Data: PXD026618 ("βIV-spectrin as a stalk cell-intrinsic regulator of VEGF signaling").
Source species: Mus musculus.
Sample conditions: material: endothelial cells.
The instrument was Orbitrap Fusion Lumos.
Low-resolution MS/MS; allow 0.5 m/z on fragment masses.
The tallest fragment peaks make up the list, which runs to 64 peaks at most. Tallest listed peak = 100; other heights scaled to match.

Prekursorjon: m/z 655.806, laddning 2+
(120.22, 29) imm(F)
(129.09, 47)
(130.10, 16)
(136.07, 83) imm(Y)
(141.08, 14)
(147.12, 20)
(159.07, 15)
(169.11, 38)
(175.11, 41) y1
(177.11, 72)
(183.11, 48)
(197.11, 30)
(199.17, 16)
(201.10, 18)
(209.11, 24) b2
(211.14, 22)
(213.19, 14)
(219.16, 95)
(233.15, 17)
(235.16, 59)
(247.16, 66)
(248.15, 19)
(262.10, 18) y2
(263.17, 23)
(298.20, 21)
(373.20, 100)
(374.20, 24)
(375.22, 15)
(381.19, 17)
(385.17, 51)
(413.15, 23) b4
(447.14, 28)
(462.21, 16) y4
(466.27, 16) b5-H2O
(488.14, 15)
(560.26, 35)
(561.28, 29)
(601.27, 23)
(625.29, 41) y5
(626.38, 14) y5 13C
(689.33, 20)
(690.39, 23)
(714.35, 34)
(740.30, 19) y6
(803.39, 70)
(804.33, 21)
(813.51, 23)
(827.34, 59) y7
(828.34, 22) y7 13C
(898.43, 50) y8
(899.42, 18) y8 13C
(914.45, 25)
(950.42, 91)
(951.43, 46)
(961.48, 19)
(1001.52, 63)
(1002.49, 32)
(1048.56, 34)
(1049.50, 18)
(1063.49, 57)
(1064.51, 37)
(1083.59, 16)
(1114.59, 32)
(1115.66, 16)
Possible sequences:
* [-17.0265]-QPGFASDYSISR: near certain
Mods: cyclisation to pyroglutamate on the N-terminus; Chemical formula: C58H83N15O20; Share of listed intensity explained: 22%; Backbone bonds with an ion: 8 of 11; Protein match: Tudor domain-containing protein 7 (Tdrd7, Q8K1H1); Residues: 125-136; Precursor neutral mass: 1309.597 Da; Stretches of unproven order: Q1-P2, G3-F4, S9-I10